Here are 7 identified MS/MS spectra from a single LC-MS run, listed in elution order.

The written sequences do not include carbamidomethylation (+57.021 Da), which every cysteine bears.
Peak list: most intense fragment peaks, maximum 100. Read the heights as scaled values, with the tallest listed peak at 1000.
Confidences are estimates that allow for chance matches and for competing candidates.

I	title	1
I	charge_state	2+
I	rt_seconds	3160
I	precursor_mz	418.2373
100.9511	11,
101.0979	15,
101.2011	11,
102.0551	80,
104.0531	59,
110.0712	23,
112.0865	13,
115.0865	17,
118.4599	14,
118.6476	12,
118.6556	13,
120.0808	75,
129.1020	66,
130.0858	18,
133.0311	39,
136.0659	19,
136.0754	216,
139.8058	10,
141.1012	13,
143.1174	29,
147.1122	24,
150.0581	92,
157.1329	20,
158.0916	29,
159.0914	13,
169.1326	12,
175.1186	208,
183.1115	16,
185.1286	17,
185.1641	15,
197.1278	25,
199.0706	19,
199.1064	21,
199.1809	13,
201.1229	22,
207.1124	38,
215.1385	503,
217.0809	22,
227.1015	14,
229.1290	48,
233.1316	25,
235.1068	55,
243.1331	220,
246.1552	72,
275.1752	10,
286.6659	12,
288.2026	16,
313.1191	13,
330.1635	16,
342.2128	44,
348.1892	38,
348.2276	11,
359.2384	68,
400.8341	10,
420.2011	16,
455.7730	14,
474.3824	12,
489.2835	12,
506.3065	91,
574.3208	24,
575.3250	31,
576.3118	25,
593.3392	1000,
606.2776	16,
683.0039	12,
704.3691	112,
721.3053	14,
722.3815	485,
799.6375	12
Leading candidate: IESFLAR
How sure: 0.99
Not ruled out: none
Identified fragments: y5 (593.3392) | a2 (215.1385) | y6 (722.3815) | b2 (243.1331) | y1 (175.1186) | y6-H2O (704.3691) | y4 (506.3065) | imm. E (102.0551) | imm. F (120.0808) | y2 (246.1552) | y3 (359.2384) | internal SF (235.1068) | y2-NH3 (229.1290) | y3-NH3 (342.2128) | internal SFL (348.1892) | internal SF-CO (207.1124) | y5-H2O (575.3250) | y1-NH3 (158.0916) | y5-NH3 (576.3118) | internal ES (217.0809) | internal LA-CO (157.1329) | internal ES-H2O (199.0706) | internal LA (185.1286) | b3 (330.1635) | imm. R-NH3 (112.0865) | y4-NH3 (489.2835)

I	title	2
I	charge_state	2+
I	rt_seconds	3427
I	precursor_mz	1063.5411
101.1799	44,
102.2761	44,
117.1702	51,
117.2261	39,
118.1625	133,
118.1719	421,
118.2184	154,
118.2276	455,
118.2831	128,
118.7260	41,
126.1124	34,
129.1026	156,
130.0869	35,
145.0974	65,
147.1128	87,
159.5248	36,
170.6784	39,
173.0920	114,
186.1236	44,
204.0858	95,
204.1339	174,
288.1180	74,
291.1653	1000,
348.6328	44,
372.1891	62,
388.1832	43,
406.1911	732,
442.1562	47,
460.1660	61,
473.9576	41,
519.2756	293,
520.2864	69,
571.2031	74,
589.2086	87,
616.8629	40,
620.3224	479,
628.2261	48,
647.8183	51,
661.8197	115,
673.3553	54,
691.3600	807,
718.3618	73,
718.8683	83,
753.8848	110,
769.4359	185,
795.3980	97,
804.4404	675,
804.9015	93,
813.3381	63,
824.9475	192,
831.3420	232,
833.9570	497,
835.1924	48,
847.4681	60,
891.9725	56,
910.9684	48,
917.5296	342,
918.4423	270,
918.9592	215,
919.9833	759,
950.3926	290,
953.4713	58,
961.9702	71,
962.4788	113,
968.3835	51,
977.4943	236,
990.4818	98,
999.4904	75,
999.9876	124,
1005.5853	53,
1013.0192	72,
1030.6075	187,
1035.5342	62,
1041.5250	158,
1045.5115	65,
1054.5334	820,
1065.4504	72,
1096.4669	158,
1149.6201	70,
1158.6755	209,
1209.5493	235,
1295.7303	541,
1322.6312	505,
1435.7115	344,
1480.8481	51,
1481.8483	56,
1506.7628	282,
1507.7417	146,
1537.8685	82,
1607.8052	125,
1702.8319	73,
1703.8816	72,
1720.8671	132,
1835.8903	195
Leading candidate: TADGDEGGKHQLIIATIDSGK
How sure: 0.99
Not ruled out: none
Identified fragments: y3 (291.1653) | p-H2O 2+ (1054.5334) | y7 (691.3600) | y18 2+ (919.9833) | y4 (406.1911) | y8 (804.4404) | y12 (1295.7303) | b13 (1322.6312) | y16 2+ (833.9570) | y6 (620.3224) | b14 (1435.7115) | y9 (917.5296) | y5 (519.2756) | b10-H2O (950.3926) | b15 (1506.7628) | y19 2+ (977.4943) | b12 (1209.5493) | b9 (831.3420) | y11 (1158.6755) | b18 (1835.8903) | y16-H2O 2+ (824.9475) | y10 (1030.6075) | y15 2+ (769.4359) | y2 (204.1339) | b11 (1096.4669) | y1-H2O (129.1026) | b17 (1720.8671) | b16 (1607.8052) | b13 2+ (661.8197) | b2 (173.0920) | b19 2+ isotope (962.4788) | b15 2+ (753.8848) | b20 2+ (990.4818) | b16-H2O 2+ (795.3980) | y1 (147.1128) | b6 (589.2086) | b14 2+ isotope (718.8683) | y15 (1537.8685) | b3 (288.1180) | b6-H2O (571.2031) | b14 2+ (718.3618) | y20 2+ (1013.0192) | b19 2+ (961.9702) | a2 (145.0974) | b9-H2O (813.3381) | internal EGGK (372.1891) | b5 (460.1660) | b19-NH3 2+ (953.4713) | y14 isotope (1481.8483) | y7-H2O (673.3553) | y14 (1480.8481) | y18-H2O 2+ (910.9684) | b7-H2O (628.2261) | b5-H2O (442.1562) | y2-H2O (186.1236) | y4-H2O (388.1832) | y1-NH3 (130.0869)

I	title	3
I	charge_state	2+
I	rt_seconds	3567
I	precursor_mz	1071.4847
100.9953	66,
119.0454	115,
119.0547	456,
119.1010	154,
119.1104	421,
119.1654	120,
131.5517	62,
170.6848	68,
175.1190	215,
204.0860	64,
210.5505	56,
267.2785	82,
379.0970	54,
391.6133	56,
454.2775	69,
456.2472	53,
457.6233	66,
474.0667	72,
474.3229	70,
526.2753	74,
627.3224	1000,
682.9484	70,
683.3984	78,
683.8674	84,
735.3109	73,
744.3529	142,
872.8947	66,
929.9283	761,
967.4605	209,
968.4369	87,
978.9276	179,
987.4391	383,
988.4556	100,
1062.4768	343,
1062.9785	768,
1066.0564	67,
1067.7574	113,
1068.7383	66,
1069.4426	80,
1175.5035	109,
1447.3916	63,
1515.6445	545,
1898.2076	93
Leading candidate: APDNAGEYNSRPQDTGFFR
How sure: 0.90
Not ruled out: none
Identified fragments: y5 (627.3224) | p-NH3 2+ (1062.9785) | y16 2+ (929.9283) | b14 (1515.6445) | y17 2+ (987.4391) | p-H2O 2+ (1062.4768) | y1 (175.1190) | y8 (967.4605) | y17-NH3 2+ (978.9276) | y12 2+ (744.3529) | b11 (1175.5035) | y4 (526.2753) | y15 2+ (872.8947)

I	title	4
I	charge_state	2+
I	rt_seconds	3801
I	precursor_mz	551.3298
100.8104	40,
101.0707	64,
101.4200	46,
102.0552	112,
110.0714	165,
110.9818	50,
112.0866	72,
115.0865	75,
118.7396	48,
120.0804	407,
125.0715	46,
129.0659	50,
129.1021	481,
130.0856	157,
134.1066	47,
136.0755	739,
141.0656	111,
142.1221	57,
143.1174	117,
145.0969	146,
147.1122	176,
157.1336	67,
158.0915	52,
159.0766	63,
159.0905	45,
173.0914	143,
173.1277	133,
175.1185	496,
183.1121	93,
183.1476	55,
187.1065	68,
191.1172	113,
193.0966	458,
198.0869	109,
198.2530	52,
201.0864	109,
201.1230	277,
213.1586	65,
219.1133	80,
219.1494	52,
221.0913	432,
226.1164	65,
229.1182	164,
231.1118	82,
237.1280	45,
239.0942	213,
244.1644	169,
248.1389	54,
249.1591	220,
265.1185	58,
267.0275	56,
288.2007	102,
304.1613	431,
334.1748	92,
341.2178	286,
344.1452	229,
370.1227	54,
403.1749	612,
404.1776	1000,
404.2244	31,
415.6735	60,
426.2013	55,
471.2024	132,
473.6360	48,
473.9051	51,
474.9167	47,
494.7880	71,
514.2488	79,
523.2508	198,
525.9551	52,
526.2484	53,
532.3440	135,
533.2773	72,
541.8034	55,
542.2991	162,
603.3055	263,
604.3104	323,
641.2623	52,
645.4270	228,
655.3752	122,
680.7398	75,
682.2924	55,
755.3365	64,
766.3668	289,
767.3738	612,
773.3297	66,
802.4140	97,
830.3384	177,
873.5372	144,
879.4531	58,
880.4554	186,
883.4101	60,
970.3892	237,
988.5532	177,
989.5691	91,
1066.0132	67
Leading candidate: IDDILSGLKK
How sure: 0.90
Not ruled out: none
Identified fragments: y1-H2O (129.1021) | a2 (201.1230) | b3 (344.1452) | y6 (645.4270) | y9 (988.5532) | y1 (147.1122) | b2 (229.1182) | y1-NH3 (130.0856) | y8 (873.5372) | y5 (532.3440) | y9 2+ (494.7880)
Looks chimeric with: GYLYAIDER/2 at m/z 550.28, with y1 (175.1185) | b2 (221.0913) | y2 (304.1613) | b3 (334.1748) | y5 (603.3055) | y6 (766.3668) | y7 (879.4531)

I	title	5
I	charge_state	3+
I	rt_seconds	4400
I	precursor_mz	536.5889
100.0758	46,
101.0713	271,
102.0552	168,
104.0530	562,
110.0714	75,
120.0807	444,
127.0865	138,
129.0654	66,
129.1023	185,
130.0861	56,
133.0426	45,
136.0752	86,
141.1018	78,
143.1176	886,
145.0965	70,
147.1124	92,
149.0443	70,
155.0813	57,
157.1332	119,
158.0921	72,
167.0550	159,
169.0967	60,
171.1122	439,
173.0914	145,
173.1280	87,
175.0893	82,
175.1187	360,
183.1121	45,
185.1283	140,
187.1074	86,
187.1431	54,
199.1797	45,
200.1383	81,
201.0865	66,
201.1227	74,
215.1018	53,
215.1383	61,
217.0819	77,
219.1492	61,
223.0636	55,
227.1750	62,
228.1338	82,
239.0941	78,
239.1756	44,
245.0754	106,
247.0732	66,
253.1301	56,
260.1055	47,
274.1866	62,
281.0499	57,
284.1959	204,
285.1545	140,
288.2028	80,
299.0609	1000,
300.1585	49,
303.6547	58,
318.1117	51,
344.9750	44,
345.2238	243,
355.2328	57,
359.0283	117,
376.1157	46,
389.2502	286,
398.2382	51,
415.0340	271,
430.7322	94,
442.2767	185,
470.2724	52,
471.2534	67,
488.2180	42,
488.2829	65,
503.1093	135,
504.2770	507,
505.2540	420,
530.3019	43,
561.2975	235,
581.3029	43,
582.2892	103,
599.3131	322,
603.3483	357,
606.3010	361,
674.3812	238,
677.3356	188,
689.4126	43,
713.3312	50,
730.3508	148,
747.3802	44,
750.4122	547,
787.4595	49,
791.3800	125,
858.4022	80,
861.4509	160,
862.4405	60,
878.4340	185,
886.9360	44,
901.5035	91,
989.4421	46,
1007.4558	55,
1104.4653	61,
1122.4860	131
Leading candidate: GILAMDESNATCGLR
How sure: 0.99
Not ruled out: none
Identified fragments: a2 (143.1176) | imm. M (104.0530) | b2 (171.1122) | y4 (505.2540) | y5 (606.3010) | y1 (175.1187) | y3 (345.2238) | b3 (284.1959) | y6 (677.3356) | imm. E (102.0552) | y10 (1122.4860) | y7 (791.3800) | y2 (288.2028) | y1-NH3 (158.0921) | y10-H2O (1104.4653) | y5 2+ (303.6547) | b4 (355.2328) | y4 2+ (253.1301) | y9 (1007.4558) | internal AMD (318.1117) | internal MDE (376.1157) | y9-H2O (989.4421) | imm. C(cam) (133.0426)

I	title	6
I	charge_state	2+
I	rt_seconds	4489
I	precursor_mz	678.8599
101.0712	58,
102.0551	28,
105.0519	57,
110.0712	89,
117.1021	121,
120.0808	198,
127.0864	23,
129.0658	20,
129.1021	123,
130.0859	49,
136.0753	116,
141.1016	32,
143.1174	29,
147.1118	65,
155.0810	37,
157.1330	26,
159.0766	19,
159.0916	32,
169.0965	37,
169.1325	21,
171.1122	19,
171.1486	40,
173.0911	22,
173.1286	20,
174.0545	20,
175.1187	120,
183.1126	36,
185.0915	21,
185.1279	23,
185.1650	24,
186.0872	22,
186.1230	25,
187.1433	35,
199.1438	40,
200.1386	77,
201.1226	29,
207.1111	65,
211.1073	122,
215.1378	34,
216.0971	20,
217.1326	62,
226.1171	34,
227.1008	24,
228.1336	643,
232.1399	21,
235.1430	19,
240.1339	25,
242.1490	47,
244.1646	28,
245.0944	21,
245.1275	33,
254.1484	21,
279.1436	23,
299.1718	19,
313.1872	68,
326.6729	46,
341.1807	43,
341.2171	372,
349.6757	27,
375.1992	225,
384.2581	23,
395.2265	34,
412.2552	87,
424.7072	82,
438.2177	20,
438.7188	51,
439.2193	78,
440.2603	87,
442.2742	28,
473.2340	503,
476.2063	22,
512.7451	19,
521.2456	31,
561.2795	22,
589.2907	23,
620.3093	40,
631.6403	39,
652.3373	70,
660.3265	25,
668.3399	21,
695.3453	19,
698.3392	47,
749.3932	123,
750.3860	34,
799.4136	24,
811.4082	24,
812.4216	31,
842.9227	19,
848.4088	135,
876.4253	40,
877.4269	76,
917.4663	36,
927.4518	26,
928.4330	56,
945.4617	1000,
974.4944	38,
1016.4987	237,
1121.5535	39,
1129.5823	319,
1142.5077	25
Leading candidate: VQLAPPMVSQMR
How sure: 0.99
Not ruled out: none
Identified fragments: y8 (945.4617) | b2 (228.1336) | y8 2+ (473.2340) | b3 (341.2171) | y10 (1129.5823) | y9 (1016.4987) | y7 (848.4088) | b2-NH3 (211.1073) | y1 (175.1187) | b4 (412.2552) | y7 2+ (424.7072) | a2 (200.1386) | internal QLA (313.1872) | imm. Q (101.0712) | y8-NH3 (928.4330) | internal QL (242.1490) | internal AP (169.0965) | b4-NH3 (395.2265) | internal AP-CO (141.1016) | y4 (521.2456) | internal LA-CO (157.1330) | y8-H2O (927.4518) | a4 (384.2581) | internal LA (185.1279) | internal SQ (216.0971)

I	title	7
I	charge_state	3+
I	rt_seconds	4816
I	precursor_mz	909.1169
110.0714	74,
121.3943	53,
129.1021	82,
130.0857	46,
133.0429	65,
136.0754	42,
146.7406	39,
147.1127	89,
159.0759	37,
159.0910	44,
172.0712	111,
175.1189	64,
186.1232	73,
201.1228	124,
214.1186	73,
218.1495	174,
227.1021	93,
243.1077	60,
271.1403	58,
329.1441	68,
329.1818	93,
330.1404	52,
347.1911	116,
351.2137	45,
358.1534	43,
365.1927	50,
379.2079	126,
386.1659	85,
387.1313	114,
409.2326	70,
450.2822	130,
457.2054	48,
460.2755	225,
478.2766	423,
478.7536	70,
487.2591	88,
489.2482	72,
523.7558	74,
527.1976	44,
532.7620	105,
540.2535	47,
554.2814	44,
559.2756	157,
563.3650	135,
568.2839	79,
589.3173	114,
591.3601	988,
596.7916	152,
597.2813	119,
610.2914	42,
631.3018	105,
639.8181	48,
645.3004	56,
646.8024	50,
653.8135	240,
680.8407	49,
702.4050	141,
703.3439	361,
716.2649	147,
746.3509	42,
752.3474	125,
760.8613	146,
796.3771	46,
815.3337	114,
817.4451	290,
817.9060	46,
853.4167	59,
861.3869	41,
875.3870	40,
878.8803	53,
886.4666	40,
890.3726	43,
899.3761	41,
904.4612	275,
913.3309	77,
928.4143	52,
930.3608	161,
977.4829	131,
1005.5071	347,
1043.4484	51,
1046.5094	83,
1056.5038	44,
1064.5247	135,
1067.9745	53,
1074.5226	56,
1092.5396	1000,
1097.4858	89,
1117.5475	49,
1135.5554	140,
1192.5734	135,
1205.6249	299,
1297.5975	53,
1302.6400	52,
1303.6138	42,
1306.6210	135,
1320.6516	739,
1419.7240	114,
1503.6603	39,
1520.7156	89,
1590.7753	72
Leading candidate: LGAHVLPECSAGNVDISTSDLELEAK
How sure: 0.99
Not ruled out: none
Identified fragments: y10 (1092.5396) | b6 (591.3601) | y12 (1320.6516) | b5 (478.2766) | b14 2+ (703.3439) | y9 (1005.5071) | y11 (1205.6249) | y8 (904.4612) | b13 2+ (653.8135) | y4 (460.2755) | y2 (218.1495) | b11-H2O 2+ (559.2756) | b12 2+ (596.7916) | b15 2+ (760.8613) | y6 (702.4050) | b11 (1135.5554) | a6 (563.3650) | b12 (1192.5734) | b13 (1306.6210) | b10 (1064.5247) | b9 (977.4829) | a5 (450.2822) | b4 (379.2079) | b15-NH3 2+ (752.3474) | y2-NH3 (201.1228) | y3 (347.1911) | y5 (589.3173) | internal PEC (387.1313) | y13 (1419.7240) | internal GN (172.0712) | b10 2+ (532.7620) | y3-H2O (329.1818) | internal PE (227.1021) | b15 (1520.7156) | y1 (147.1127) | internal GNVD (386.1659) | b10-H2O (1046.5094) | y1-H2O (129.1021) | b11 2+ (568.2839) | imm. H (110.0714) | b10-H2O 2+ (523.7558) | internal NV (214.1186) | internal NV-CO (186.1232) | b9 2+ (489.2482) | y15 (1590.7753) | b8 2+ (409.2326) | internal NVD (329.1441) | imm. C(cam) (133.0429) | internal AGN (243.1077) | internal GNV (271.1403) | y10-H2O (1074.5226) | b13-NH3 2+ (645.3004) | y12-H2O (1302.6400) | internal SAGN (330.1404) | internal GAHV (365.1927) | b11-H2O (1117.5475) | y1-NH3 (130.0857) | a4 (351.2137) | y12-NH3 (1303.6138) | internal SA (159.0759)
Looks chimeric with: GWNYSIDEGGGAFYGPK/2 at m/z 909.41, with b3 (358.1534) | y9 (853.4167) | y11 (1097.4858) | y13 (1297.5975)

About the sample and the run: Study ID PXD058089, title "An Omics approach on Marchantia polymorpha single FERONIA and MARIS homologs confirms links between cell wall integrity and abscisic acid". The origin of the sample is Marchantia polymorpha. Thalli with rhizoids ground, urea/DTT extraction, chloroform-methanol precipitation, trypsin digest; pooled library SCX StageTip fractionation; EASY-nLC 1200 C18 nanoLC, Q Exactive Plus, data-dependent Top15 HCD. Recorded for this sample: run type: fraction series; material: thallus with rhizoids; pooled conditions: Tak-1, Tak-2, Mpfer-1, Mpmri-1; extract: strong cation exchange fractionation; fraction: SCX fraction 8. The peptides result from digestion with trypsin. Tandem mass spectra were obtained on Q Exactive Plus by means of HCD fragmentation.